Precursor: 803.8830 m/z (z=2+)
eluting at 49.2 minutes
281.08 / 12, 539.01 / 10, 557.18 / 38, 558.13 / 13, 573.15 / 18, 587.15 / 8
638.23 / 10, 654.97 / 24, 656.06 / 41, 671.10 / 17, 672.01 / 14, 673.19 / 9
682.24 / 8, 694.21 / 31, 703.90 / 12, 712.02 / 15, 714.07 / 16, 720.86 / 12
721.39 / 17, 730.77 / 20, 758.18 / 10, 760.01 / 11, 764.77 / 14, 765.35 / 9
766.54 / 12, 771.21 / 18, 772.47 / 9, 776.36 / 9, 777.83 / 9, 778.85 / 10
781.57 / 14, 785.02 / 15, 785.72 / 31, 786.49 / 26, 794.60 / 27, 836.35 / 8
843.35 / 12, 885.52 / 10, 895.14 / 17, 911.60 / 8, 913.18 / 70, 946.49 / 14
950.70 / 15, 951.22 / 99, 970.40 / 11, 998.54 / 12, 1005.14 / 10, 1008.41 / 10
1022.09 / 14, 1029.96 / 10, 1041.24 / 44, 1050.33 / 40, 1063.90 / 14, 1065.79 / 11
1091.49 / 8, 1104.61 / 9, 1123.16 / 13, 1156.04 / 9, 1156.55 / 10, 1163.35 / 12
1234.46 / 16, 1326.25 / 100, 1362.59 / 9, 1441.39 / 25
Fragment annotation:
* 281.08 = y2
* 539.01 = b6-H2O
* 557.18 = b6
* 558.13 = b6 iso1
* 638.23 = b7-H2O
* 656.06 = b7
* 694.21 = y7
* 765.35 = y8
* 771.21 = b8
* 794.60 = parent-H2O++
* 836.35 = y9
* 895.14 = b10-H2O
* 913.18 = b10
* 951.22 = y10
* 970.40 = b11
* 1041.24 = b12
* 1050.33 = y11
* 1156.55 = b13
* 1163.35 = y12
* 1234.46 = y13
* 1326.25 = b15
* 1441.39 = b16
First choice: SVADALVDAAGADGIDF (prob. 99%)
Elemental formula: C69H107N17O27; Matched intensity: 55%; From protein: Uncharacterized protein (VNG_1092C, Q9HQM4); Termini: one end was not made by the enzyme; Residues the ladder does not order: S1-D4, G14-I15

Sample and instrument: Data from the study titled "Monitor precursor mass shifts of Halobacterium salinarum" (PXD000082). Organisms in this study: Halobacterium salinarum and Homo sapiens. Experimental condition: strain: NRC-1; material: gas vesicle-depleted cell lysate; medium: complex Halobacterium medium with trace metals (CM+). The proteins underwent trypsin digestion. Instrument: LTQ Orbitrap; fragmentation: CID. The fragment scans are low resolution (about ±0.5 m/z).